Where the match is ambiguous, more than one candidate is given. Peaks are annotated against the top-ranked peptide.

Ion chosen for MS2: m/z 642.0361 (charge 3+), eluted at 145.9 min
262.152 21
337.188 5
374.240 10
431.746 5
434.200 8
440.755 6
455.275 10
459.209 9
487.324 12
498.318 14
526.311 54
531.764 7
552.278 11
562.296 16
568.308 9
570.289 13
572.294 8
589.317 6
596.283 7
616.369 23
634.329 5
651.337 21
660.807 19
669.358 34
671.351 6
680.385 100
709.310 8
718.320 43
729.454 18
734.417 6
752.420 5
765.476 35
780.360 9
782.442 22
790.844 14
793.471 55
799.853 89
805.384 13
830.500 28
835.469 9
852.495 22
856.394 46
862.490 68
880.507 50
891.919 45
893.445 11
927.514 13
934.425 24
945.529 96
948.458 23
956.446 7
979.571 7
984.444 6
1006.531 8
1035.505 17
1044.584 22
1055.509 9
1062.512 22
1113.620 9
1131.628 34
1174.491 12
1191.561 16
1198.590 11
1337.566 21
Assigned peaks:
- 374.240: y3 +VQK
- 487.324: y4 +I
- 616.369: y5 +E
- 729.454: y6 +L
- 830.500: y7 +T
- 945.529: y8 +D
- 1131.628: y10 +SV
- 455.275: b4
- 526.311: b5 +A
- 680.385: b7 +PG
- 793.471: b8 +L
- 880.507: b9 +S
- 440.755: b9++
- 979.571: b10 +V
- 927.514: y8-H2O
- 1113.620: y10-H2O
- 862.490: b9-H2O
- 431.746: b9-H2O++
- 589.317: b12-H2O++
- 498.318: a5
- 765.476: a8
- 459.209: internal DTLE
Assignment: RIANAPGLSVDTLEIVQK
Chance of being right: 0.99
Alternatives: n/a
Modifications: none | Formula: C84H146N24O27 | Calculated monoisotopic mass: 1923.0789 Da | Precursor mass error: +3.9 ppm | Matched intensity: 48% | Cleavages seen: 11 of 17 | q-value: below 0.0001 | Measured neutral mass: 1923.086 Da | Residues the ladder does not order: R1-N4, P6-G7, V16-K18

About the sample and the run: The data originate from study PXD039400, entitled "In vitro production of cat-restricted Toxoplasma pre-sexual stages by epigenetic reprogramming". Species listed for the study: Homo sapiens and Toxoplasma gondii RH. The study tests whether the transcription factors AP2XII-1 and AP2XI-2 repress merozoite genes in Toxoplasma tachyzoites. Human fibroblasts were infected with an RH strain in which both factors carry auxin-inducible degrons. The cells were treated with indole-3-acetic acid for 24, 32 or 48 h or mock-treated, and whole-proteome changes were measured in three biological replicates per condition. Proteins were digested with trypsin. Instrument = Q Exactive HF.